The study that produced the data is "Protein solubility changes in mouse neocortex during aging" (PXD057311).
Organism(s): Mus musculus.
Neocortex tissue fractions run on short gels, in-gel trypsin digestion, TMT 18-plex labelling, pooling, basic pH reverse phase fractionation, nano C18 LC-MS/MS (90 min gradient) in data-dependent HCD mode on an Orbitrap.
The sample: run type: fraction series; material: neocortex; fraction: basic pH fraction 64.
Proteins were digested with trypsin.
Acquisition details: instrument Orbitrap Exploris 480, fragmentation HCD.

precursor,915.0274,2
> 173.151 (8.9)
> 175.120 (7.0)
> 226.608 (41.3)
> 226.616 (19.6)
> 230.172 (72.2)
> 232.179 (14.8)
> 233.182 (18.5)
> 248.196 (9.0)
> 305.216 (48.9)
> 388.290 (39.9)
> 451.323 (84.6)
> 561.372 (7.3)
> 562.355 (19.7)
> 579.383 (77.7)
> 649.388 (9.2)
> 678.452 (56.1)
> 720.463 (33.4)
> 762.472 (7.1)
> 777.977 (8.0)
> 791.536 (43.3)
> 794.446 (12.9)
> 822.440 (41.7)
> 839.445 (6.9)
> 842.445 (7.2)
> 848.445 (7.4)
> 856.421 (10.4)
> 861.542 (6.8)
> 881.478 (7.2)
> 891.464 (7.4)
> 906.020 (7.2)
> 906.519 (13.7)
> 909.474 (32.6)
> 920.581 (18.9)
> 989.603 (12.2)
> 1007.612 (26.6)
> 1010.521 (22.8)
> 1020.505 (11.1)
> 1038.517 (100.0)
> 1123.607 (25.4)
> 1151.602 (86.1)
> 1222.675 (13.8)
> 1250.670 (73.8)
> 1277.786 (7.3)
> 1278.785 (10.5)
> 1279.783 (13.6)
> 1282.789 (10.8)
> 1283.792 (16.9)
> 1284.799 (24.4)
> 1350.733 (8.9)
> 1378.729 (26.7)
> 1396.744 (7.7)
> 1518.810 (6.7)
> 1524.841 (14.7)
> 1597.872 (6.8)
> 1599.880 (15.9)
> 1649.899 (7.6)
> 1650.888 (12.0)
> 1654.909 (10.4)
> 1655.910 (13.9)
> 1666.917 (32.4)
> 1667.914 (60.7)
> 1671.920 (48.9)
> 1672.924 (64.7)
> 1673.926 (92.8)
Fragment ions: 451.323 y1 +K[TMTpro], 579.383 y2 +Q, 678.452 y3 +V, 791.536 y4 +L, 920.581 y5 +E, 1007.612 y6 +S, 720.463 y7^2+ +K[TMTpro], 777.977 y8^2+ +D, 822.440 b4, 909.474 b5 +S, 1038.517 b6 +E, 1151.602 b7 +L, 1250.670 b8 +V, 1378.729 b9 +Q, 561.372 y2-H2O, 562.355 y2-NH3, 989.603 y6-H2O, 891.464 b5-H2O, 1020.505 b6-H2O, 794.446 a4, 881.478 a5, 1010.521 a6, 1123.607 a7, 1222.675 a8, 1350.733 a9, 906.020 precursor-H2O^2+, 906.519 precursor-NH3^2+, 649.388 int K[TMTpro]SE, 762.472 int K[TMTpro]SEL, 305.216 whole tag
Interpretation: [Acetyl]-TMDK[TMTpro]SELVQK[TMTpro]
Certainty: very strong, 99%
Modifications: acetylation on the N-terminus, a TMTpro tag on K4 and a TMTpro tag on K10 | Elemental formula: C67[13C]14H139N15[15N]4O25S | Monoisotopic mass: 1828.0261 Da | Bond coverage: 8 of 9 | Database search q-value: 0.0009 | Protein match: 14-3-3 protein beta/alpha (Ywhab, Q9CQV8) | Location: 2-11 | Species: Mus musculus | Measured neutral mass: 1828.040 Da | Order taken from the database: T1-M2